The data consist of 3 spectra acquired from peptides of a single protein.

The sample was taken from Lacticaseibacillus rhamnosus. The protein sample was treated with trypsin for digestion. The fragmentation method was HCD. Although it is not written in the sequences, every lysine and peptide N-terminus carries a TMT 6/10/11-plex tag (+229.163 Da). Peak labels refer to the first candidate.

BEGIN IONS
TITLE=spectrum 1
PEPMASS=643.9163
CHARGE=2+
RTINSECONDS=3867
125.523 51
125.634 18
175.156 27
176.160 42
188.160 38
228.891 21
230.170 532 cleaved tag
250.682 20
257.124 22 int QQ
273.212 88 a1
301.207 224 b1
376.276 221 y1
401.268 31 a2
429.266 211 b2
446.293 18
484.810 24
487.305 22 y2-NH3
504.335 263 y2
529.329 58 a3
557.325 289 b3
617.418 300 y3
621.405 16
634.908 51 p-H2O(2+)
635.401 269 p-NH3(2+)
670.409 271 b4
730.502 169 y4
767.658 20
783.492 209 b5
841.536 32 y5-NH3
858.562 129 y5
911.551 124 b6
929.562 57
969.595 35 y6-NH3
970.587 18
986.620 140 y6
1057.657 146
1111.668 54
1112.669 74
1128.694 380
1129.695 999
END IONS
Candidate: AQQIIQK
Assignment confidence: confident
Alternatives: -

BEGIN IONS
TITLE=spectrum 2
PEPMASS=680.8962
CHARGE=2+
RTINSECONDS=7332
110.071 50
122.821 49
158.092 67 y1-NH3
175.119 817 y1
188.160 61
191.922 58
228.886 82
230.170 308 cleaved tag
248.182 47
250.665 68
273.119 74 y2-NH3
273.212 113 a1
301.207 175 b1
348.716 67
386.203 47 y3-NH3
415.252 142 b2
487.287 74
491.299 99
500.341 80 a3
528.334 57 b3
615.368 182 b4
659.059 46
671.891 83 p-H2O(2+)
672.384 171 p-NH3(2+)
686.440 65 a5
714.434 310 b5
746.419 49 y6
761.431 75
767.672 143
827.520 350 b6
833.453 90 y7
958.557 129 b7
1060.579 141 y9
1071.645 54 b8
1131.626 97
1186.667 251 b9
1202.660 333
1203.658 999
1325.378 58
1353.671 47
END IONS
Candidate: ANLSVLMLDR
Assignment confidence: confident
Alternatives: -

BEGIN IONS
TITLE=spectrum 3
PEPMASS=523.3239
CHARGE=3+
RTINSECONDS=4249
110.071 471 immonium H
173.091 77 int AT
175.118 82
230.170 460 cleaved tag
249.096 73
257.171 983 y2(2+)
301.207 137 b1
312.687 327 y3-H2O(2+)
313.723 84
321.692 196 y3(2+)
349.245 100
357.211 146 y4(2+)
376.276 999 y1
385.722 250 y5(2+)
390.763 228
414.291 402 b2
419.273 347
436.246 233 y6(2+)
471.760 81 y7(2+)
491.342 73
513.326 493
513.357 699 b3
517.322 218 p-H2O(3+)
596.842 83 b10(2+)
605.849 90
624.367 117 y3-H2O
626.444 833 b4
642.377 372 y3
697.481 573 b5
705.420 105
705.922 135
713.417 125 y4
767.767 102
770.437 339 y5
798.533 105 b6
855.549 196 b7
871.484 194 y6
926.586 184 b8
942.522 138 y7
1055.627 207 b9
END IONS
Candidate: AIVIATGAEHK
Assignment confidence: confident
Alternatives: -

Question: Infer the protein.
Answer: Thioredoxin reductase (trxB, A0A171JAH8).

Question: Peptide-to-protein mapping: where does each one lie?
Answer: ANLSVLMLDR (26-35), AIVIATGAEHK (105-115), AQQIIQK (180-186).

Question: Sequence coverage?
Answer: A total of 28 of 315 residues (9%).